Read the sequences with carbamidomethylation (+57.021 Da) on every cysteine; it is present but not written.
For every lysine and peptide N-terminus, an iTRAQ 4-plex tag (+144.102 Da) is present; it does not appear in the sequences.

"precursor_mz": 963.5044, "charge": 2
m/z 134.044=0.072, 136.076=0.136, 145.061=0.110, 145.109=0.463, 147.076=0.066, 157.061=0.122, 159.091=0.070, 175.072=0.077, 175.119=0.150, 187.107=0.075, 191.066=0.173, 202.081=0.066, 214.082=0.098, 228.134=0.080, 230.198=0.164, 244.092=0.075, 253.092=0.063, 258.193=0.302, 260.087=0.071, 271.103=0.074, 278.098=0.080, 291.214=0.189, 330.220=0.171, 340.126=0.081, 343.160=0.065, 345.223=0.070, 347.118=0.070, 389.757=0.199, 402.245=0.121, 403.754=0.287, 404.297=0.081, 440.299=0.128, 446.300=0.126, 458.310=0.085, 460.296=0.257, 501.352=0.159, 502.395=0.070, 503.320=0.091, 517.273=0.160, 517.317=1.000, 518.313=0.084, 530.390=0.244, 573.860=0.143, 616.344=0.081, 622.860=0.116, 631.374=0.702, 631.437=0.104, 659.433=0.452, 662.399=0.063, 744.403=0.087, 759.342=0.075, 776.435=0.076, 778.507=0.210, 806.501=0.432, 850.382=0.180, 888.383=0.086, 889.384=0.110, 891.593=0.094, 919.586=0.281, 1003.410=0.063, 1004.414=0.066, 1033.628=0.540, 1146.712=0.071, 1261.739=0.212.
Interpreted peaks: {"134.044": "y1", "191.066": "y2", "278.098": "y3", "258.193": "b1", "530.390": "b2", "659.433": "b3", "806.501": "b4", "919.586": "b5", "1033.628": "b6", "1146.712": "b7", "1261.739": "b8", "631.374": "b8++", "260.087": "y3-H2O", "347.118": "y4-H2O", "622.860": "b8-NH3++", "230.198": "a1", "502.395": "a2", "631.437": "a3", "778.507": "a4", "891.593": "a5", "202.081": "internal GGS", "343.160": "internal NID", "662.399": "internal KEFL", "145.109": "whole tag"}
Shortlist:
1) IKEFLNIDVGGSSSGD [99%]
PTMs: only the fixed ones | Formula: C78[13C]6H136N20[15N]2O29 | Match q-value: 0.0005 | Neutral mass: 1924.994 Da | Stretches of unproven order: V9-S13

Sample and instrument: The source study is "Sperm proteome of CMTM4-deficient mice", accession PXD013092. The sample analysed here came from Mus musculus. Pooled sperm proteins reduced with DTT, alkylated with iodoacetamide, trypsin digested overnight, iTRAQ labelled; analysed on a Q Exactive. Sample conditions: material: sperm; itraq mix: Cmtm4 knockout and wild type. Protease: trypsin. Spectrometer: Q Exactive.